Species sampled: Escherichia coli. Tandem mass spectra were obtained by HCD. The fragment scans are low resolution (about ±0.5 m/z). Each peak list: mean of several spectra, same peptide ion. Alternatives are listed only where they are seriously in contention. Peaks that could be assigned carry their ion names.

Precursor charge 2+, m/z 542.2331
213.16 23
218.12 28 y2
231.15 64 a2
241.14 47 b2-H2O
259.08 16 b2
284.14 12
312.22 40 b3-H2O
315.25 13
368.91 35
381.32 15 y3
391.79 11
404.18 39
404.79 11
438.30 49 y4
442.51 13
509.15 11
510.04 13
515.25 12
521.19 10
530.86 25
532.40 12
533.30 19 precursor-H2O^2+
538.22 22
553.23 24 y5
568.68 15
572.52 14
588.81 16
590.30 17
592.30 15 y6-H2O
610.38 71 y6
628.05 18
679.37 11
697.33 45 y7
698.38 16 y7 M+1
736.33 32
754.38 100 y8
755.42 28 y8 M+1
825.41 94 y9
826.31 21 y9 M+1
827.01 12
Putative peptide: EEAGSGDGYAK - 99%
Molecular formula: C44H66N12O20
Monoisotopic mass: 1082.4516 Da
Bonds covered: 8 of 10
Species: Escherichia coli
Residues whose order the peaks leave open: A10-K11